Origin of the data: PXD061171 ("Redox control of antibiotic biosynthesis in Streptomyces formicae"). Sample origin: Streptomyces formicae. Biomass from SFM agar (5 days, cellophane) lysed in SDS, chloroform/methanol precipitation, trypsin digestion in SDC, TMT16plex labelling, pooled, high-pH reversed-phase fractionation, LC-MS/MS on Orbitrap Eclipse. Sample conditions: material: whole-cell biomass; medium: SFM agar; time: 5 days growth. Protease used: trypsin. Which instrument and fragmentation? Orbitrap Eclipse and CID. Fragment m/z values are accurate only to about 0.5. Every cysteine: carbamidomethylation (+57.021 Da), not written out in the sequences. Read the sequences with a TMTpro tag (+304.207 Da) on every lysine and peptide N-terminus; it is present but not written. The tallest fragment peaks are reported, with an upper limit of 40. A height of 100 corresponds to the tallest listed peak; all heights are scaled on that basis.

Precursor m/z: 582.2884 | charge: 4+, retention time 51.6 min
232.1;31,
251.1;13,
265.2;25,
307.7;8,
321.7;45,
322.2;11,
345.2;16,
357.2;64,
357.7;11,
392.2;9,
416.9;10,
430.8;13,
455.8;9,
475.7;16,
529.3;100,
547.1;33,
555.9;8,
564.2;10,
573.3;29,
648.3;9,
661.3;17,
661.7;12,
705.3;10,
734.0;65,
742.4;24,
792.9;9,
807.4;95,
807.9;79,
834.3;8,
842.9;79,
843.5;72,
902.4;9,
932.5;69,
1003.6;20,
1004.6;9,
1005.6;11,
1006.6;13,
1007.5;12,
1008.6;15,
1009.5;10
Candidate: SHLAFGSGPHECPGQDIGR
Confidence in the match: 0.99
Also possible: nothing close
Mods: only the fixed ones
Molecular formula: C93[13C]7H153N29[15N]2O31S
Calculated mass: 2325.1245 Da
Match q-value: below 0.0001
Organism: Streptomyces formicae
Observed mass: 2325.124 Da
What each peak is: 232.1 y2; 345.2 y3; 742.4 y7; 902.4 y8; 705.3 y13++; 734.0 y14++; 807.4 y15++; 842.9 y16++; 392.2 b1; 529.3 b2; 265.2 b2++; 321.7 b3++; 357.2 b4++; 430.8 b5++; 648.3 b10++; 792.9 b12++; 661.7 y12++ or b16+++